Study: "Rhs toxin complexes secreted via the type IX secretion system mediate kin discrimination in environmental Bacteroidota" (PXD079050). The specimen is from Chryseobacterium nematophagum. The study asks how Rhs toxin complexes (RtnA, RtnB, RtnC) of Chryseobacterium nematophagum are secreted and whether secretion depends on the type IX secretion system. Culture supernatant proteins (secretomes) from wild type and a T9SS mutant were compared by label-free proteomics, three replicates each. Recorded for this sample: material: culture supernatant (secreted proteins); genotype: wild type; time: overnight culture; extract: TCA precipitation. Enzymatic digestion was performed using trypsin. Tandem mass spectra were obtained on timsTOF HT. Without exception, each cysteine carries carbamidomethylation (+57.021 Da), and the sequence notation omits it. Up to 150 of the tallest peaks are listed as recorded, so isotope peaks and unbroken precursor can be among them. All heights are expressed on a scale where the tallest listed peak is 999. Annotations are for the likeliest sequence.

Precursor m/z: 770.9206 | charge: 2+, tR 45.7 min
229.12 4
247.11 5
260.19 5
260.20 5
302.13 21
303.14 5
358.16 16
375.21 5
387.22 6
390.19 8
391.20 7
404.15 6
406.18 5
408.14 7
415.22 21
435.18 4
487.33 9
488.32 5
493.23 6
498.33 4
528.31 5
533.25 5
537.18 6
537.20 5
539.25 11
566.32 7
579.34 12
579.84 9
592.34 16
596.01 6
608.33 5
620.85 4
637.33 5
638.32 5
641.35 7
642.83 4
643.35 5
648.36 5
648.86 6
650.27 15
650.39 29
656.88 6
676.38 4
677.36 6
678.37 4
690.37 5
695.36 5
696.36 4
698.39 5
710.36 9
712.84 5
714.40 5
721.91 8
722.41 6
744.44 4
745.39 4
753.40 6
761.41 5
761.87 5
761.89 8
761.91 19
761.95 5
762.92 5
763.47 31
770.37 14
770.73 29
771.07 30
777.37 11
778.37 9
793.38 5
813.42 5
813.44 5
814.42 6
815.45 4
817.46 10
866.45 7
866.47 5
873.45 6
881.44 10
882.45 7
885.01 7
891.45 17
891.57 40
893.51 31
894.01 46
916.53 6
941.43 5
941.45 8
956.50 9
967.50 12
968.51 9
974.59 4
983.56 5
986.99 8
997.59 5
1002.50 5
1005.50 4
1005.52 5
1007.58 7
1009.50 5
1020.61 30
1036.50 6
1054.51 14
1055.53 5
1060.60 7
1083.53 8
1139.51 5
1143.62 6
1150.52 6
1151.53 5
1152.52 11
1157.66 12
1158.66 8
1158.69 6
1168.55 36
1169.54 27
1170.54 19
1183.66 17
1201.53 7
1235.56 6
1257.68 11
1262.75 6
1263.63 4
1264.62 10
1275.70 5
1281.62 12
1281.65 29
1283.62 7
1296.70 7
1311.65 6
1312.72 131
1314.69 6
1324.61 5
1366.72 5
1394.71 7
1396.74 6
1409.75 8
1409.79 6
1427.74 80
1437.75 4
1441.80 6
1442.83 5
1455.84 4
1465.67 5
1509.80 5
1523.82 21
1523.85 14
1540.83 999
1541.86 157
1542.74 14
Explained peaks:
229.12  b2
260.20  y2
358.16  b3
391.20  internal-IYN
408.14  internal-DEY
487.33  y4
488.32  y4 isotope
592.34  y9++
648.36  y10-NH3++
648.86  y10-NH3++ isotope
650.27  b5
650.39  y5
761.91  parent-H2O++
763.47  y6
873.45  b7-H2O
891.45  b7
891.57  y7
1020.61  y8
1036.50  b8-H2O
1054.51  b8
1150.52  b9-H2O
1151.53  b9-H2O isotope
1168.55  b9
1183.66  y9
1263.63  b10-H2O
1264.62  b10-NH3
1281.65  b10
1312.72  y10
1366.72  a11
1394.71  b11
1409.75  y11-H2O
1427.74  y11
1540.83  parent
Leading candidate: IDEYEKIYNILK [near certain]
PTMs: none
Elemental formula: C72H113N15O22
Monoisotopic mass: 1539.8185 Da
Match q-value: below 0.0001
Order not fixed by the main ion series: none